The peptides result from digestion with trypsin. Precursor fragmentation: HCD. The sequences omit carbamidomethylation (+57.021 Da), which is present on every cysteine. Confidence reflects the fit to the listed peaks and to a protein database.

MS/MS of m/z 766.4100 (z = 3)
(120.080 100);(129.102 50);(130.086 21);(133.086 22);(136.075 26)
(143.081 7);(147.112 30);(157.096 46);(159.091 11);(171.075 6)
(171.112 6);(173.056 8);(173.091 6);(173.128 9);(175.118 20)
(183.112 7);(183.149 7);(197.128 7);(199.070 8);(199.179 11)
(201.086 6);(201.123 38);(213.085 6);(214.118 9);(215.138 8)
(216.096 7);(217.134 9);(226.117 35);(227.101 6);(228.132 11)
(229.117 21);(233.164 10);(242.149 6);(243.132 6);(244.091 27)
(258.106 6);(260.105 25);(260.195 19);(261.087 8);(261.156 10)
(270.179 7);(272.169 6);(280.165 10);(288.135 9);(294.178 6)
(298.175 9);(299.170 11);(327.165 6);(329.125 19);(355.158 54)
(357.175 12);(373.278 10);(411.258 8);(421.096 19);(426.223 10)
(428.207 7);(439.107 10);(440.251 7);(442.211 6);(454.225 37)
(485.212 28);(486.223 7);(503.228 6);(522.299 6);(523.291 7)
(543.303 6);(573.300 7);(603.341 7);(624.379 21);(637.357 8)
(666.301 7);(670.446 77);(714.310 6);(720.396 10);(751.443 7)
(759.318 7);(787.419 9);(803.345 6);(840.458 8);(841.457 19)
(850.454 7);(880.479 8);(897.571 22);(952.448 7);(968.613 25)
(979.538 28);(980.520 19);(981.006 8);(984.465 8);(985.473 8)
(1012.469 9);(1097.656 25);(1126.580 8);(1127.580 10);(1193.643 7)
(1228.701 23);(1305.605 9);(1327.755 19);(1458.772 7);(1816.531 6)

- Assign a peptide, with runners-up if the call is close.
  [Carbamyl]-LMQSLPQEVMEANLPSILLK [firm, 99%]

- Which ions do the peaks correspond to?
  129.102 [a1] | 130.086 [y1-NH3] | 147.112 [y1] | 157.096 [b1] | 260.195 [y2] | 280.165 [int(SLP-H2O)] | 288.135 [b2] | 298.175 [int(SLP)] | 299.170 [int(ANL)] | 355.158 [int(PQE)] | 357.175 [int(QEV)] | 373.278 [y3] | 411.258 [int(LPSI)] | 454.225 [int(PQEV)] | 485.212 [b4-H2O] | 503.228 [b4] | 670.446 [y6] | 714.310 [int(PQEVME)] | 720.396 [y13-NH3^2] | 841.457 [y15^2] | 897.571 [y8] | 952.448 [b8-H2O] | 968.613 [y9] | 1097.656 [y10] | 1228.701 [y11] | 1327.755 [y12]

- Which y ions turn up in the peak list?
  y1, y2, y3, y6, y8, y9, y10, y11, y12 and y15.